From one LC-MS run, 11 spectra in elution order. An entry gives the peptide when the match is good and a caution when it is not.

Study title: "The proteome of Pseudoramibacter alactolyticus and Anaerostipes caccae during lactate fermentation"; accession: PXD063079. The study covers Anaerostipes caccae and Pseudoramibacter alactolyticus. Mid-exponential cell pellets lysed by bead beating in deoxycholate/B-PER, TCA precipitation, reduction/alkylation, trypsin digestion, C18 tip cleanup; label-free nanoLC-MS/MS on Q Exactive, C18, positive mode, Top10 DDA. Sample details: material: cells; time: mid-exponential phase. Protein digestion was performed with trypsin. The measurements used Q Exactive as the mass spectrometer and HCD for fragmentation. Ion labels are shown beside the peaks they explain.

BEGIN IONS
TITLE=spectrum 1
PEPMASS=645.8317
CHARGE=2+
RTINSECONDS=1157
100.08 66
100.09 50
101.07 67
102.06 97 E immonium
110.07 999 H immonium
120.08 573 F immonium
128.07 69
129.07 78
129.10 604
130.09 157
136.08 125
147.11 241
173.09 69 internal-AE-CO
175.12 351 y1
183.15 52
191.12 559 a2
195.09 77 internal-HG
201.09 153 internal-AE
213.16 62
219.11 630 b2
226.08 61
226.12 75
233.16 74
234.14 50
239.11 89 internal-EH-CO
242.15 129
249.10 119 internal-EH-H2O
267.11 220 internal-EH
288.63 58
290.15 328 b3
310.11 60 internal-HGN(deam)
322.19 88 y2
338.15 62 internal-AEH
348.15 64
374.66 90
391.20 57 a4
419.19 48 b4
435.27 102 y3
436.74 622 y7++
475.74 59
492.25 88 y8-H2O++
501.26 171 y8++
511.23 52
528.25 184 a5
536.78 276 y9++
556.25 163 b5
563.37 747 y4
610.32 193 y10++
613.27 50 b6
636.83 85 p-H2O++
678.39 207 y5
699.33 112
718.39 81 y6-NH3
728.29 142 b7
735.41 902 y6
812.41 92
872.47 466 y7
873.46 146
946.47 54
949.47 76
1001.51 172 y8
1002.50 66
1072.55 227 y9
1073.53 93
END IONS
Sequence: AFAEHGN(deam)KLFR - secure
Mass error: -2.2 ppm; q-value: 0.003; Order not fixed by the main ion series: none

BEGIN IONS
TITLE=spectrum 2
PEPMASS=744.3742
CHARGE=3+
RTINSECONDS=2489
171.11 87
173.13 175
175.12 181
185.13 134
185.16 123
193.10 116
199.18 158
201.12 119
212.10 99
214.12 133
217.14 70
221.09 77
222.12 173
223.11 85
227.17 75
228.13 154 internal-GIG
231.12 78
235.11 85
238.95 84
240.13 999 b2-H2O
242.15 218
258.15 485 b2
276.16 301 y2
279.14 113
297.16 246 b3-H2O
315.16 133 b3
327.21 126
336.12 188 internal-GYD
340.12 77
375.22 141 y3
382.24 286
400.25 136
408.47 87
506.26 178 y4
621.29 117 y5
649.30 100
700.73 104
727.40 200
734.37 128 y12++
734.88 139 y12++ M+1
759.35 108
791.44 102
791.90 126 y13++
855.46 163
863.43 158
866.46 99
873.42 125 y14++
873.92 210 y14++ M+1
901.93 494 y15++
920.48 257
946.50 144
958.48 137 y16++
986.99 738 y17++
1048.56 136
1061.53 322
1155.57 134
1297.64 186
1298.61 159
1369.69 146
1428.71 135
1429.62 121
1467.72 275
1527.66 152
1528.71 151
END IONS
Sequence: EKGIGYDVLTDRYVDMVEK with an M+1 precursor - secure
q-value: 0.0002; Order not fixed by the main ion series: E1-K2, V8-V14, E18-K19

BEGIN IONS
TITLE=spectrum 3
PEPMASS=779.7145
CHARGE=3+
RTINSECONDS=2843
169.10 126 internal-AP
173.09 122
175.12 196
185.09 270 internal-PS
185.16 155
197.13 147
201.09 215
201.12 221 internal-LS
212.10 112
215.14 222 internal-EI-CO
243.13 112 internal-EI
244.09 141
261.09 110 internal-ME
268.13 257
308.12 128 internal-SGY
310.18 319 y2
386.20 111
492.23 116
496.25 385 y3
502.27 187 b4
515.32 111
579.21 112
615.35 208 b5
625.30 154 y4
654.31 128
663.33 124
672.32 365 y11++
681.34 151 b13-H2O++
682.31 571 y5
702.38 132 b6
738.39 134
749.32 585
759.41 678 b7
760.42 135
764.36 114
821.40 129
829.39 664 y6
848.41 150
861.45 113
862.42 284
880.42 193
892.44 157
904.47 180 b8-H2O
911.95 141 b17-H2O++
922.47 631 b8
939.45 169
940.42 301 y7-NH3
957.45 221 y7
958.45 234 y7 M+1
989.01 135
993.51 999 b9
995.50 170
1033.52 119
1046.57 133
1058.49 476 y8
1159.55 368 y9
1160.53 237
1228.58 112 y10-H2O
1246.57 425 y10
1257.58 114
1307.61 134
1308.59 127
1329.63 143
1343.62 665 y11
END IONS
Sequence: KMEILSGYAPSTTQFGEWYK with an M+1 precursor - secure
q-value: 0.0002; Order not fixed by the main ion series: K1-I4, Y19-K20

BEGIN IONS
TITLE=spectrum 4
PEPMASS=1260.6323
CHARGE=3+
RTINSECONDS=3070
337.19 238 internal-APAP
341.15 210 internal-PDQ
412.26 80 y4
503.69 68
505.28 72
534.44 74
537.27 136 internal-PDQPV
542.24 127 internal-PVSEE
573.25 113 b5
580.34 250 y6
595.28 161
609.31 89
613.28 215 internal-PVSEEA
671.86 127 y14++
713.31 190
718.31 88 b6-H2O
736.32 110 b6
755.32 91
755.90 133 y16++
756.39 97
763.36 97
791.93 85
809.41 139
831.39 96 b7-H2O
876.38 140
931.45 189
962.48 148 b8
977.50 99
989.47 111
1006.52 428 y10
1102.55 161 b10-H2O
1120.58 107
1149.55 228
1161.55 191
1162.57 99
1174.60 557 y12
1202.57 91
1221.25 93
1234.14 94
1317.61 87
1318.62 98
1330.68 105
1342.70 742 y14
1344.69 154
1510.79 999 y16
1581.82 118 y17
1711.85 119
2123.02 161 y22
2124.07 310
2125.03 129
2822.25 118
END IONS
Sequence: SNLEEYLLSAPDQPVPVSEEAPAPAPAPEEAPAPAPK with an M+1 precursor - probable
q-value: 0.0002; Order not fixed by the main ion series: S1-E5, S9-V15, P16-E20, P22-A23, P24-A25, P26-A27, P28-A31, P32-A33, P34-K37

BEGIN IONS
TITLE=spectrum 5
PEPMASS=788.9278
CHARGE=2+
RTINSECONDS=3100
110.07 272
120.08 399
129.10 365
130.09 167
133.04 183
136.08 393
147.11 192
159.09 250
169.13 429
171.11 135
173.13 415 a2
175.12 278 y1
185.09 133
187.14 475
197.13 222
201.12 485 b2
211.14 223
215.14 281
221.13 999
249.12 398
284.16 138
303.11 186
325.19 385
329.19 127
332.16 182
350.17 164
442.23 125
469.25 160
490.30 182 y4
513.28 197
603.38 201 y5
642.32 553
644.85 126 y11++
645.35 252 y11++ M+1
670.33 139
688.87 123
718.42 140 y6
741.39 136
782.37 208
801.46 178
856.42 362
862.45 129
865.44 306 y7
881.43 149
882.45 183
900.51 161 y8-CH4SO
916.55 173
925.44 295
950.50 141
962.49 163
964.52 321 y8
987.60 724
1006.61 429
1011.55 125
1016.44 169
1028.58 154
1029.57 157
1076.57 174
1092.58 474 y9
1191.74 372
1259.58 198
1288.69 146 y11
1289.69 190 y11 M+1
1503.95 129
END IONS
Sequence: SLSPVQVM(ox)DLTITR with an M+1 precursor - secure
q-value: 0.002; Order not fixed by the main ion series: S1-L2, P4-V5, T11-T13

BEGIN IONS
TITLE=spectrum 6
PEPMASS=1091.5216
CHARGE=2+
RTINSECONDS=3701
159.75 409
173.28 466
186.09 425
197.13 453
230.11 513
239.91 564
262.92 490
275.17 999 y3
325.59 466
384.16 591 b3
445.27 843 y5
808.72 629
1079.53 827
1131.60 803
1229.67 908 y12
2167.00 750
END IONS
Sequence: YGYFEEYVQSIELDGIAGK with an M+1 precursor - uncertain

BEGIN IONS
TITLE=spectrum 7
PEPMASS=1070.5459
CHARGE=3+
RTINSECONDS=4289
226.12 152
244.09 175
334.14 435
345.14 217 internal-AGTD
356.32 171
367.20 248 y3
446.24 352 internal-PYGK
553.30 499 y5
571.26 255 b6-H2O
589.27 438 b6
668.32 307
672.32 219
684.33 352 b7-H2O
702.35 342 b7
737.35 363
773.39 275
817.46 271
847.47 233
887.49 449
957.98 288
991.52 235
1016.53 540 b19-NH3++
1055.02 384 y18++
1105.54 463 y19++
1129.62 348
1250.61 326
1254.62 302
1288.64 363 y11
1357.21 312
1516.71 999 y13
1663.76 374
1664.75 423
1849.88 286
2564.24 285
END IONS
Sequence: IAGTDMIIALTPYGKFPMQMDTFISVGYK with an M+1 precursor - probable
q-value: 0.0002; Order not fixed by the main ion series: I1-M6, I8-L10, P12-F16, P17-M18, Q19-I24, S25-V26, G27-K29

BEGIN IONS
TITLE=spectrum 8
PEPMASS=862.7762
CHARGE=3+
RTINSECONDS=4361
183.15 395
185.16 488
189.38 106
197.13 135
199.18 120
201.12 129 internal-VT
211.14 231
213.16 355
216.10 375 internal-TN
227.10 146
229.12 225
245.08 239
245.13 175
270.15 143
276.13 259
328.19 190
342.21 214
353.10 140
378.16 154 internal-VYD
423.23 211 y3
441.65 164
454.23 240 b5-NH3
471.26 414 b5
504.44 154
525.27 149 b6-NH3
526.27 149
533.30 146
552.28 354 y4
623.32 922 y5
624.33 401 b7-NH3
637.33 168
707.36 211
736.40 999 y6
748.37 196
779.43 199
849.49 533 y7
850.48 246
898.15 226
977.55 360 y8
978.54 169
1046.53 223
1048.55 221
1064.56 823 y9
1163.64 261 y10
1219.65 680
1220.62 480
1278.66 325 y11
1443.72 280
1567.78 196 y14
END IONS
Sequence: GVTNVAVYDVSTTDVSQLIAETFR with an M+1 precursor - probable
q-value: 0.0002; Order not fixed by the main ion series: G1-V5, A6-V10, S11-T13, T22-R24

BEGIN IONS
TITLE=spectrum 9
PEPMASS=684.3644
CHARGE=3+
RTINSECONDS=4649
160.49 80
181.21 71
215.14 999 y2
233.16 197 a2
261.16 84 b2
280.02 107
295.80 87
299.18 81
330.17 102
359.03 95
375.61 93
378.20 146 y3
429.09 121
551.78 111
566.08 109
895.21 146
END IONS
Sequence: FLTEVLENLSDANLIYPV with an M+1 precursor - uncertain

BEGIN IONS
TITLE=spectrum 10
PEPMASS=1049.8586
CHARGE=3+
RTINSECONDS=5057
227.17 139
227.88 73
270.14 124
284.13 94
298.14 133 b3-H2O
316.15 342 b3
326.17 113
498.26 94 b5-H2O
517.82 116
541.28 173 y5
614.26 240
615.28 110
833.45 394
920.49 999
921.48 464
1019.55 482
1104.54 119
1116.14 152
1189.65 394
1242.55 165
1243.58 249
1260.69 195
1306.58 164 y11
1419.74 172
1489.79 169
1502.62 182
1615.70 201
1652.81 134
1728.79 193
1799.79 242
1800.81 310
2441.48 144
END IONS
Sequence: VTDLSEADVALLWEALINM(ox)FELDHSAAR with an M+2 precursor - uncertain

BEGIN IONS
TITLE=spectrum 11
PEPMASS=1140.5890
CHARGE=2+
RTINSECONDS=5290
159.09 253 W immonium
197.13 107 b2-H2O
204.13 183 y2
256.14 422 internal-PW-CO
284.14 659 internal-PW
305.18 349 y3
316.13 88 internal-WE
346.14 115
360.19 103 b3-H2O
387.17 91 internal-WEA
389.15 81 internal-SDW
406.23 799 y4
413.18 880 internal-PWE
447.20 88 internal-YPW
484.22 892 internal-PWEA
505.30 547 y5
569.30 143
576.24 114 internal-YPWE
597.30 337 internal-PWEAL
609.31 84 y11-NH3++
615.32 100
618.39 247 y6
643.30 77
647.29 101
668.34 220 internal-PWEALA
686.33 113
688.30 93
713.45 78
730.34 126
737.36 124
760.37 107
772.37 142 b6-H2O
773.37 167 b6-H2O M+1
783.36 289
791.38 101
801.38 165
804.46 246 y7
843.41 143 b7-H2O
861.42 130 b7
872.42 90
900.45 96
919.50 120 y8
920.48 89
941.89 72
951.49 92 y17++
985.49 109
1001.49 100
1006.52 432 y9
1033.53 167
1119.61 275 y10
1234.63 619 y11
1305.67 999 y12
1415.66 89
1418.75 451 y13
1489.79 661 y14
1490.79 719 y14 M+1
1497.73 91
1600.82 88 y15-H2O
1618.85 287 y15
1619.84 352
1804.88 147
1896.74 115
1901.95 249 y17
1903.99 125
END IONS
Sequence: LTYPWEALADLSDWIVTTGK with an M+1 precursor - secure
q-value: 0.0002; Order not fixed by the main ion series: L1-Y3, P4-W5, G19-K20